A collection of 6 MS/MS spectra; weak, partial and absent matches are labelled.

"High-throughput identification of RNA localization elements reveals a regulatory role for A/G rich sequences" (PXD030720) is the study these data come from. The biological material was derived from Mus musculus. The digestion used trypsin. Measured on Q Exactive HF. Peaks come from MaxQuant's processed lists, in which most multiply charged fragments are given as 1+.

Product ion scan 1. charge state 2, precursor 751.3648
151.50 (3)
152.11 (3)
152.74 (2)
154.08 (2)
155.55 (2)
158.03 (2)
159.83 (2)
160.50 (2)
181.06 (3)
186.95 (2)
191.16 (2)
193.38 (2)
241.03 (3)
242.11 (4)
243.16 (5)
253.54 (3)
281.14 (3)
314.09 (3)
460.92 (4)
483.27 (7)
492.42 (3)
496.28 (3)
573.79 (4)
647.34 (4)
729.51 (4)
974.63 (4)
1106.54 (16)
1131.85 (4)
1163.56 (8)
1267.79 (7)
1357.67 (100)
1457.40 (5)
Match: SGPPGPPGAPGM[Oxidation]PPGGR [high, 85%]
Formula: C64H100N20O20S
Precursor error: +0.5 ppm
Bond coverage: 5 of 16
Residues the ladder does not order: S1-G2, P6-M12, P13-R17
Interpreted peaks:
  242.11 b3
  483.27 y5
  1106.54 y12
  1163.56 y13
  1357.67 y15

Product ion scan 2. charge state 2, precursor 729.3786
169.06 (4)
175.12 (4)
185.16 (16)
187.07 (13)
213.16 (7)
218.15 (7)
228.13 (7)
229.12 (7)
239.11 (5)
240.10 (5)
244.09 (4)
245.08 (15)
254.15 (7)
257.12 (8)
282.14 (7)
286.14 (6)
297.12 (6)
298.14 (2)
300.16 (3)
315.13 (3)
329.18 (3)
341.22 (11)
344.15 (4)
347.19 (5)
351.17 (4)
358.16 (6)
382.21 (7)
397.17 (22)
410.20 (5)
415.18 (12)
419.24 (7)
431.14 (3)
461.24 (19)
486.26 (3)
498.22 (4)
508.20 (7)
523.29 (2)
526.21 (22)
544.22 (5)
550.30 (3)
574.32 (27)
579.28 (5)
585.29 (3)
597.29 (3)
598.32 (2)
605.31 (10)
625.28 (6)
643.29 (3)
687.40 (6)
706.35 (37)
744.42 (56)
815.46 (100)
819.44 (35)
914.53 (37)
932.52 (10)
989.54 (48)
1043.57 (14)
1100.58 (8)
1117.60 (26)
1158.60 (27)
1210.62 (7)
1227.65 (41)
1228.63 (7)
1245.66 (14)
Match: EGLDEVAGIINEAK [very high, 99%]
Formula: C62H104N16O24
Precursor error: +1.2 ppm
Bond coverage: 11 of 13
Residues the ladder does not order: E1-G2, A13-K14
Interpreted peaks:
  169.06 b2-18
  187.07 b2
  218.15 y2
  228.13 int IN
  229.12 int LD
  244.09 int NE
  245.08 int DE
  282.14 b3-18
  286.14 int GLD
  297.12 int NEA-18
  300.16 b3
  315.13 int NEA
  329.18 y3-18
  341.22 int IIN
  344.15 int DEV
  347.19 y3
  358.16 int LDE
  397.17 b4-18
  415.18 b4
  461.24 y4
  526.21 b5-18
  544.22 b5
  574.32 y5
  625.28 b6-18
  643.29 b6
  687.40 y6
  744.42 y7
  815.46 y8
  914.53 y9
  1043.57 y10
  1158.60 y11

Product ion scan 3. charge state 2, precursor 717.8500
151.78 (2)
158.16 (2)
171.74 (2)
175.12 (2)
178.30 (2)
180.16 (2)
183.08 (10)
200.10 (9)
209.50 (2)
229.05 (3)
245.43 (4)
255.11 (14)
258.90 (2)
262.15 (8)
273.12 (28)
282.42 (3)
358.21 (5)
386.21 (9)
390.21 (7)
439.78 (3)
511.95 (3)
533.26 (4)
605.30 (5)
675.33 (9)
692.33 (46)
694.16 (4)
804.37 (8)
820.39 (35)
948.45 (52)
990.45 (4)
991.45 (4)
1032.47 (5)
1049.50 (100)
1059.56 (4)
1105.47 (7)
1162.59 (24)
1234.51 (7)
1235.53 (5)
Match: GSQITQQSTNQSR [very high, 99%]
Formula: C55H95N21O24
Precursor error: -0.3 ppm
Bond coverage: 9 of 12
Residues the ladder does not order: G1-Q3, T9-N10
Interpreted peaks:
  175.12 y1
  255.11 b3-18
  262.15 y2
  273.12 b3
  358.21 a4
  386.21 b4
  390.21 y3
  605.30 y5
  692.33 y6
  820.39 y7
  948.45 y8
  1032.47 y9-17
  1049.50 y9
  1162.59 y10

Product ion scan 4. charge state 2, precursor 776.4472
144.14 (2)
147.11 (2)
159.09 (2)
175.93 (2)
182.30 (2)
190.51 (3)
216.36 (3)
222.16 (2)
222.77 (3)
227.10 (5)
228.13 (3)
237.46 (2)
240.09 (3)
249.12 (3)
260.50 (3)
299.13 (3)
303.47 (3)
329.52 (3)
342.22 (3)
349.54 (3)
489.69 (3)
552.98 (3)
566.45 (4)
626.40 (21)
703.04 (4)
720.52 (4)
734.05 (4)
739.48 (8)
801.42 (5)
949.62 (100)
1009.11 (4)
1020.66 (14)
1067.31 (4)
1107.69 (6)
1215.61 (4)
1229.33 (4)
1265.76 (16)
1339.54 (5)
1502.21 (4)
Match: SAQGTSAPLLPLLQR [high, 90%]
Formula: C68H118N20O21
Precursor error: +1.2 ppm
Bond coverage: 6 of 14
Residues the ladder does not order: S1-Q3, G4-T5, P8-L9, P11-R15
Interpreted peaks:
  626.40 y5
  739.48 y6
  949.62 y8
  1020.66 y9
  1107.69 y10
  1265.76 y12

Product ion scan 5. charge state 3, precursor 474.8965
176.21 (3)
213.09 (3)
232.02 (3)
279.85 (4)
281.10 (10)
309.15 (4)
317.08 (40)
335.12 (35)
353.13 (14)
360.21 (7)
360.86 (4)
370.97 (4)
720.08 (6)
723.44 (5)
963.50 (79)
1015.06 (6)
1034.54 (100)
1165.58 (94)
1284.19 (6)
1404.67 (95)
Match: GM[Oxidation]SPGDMKEVISR [low, 45%]; GMSPGDM[Oxidation]KEVISR [very low, 15%]
Interpreted peaks for the leading candidate:
  1034.54 y9

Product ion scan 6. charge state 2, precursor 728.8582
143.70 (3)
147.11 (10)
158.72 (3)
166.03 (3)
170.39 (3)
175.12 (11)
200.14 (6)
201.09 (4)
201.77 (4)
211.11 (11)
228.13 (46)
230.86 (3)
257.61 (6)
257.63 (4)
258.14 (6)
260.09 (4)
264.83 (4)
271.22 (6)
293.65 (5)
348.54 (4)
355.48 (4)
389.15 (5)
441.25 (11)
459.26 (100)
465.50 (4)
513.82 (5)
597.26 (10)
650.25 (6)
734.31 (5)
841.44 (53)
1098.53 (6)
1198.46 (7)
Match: VQMEQPDAVPSQK [high, 90%]
Formula: C61H101N17O22S
Precursor error: -0.6 ppm
Bond coverage: 5 of 12
Residues the ladder does not order: V1-Q2, E4-Q5, P6-V9, P10-Q12
Interpreted peaks:
  147.11 y1
  200.14 a2
  211.11 b2-17
  228.13 b2
  258.14 y2-17
  389.15 int QME
  441.25 y4-18
  459.26 y4
  841.44 y8
  1098.53 y10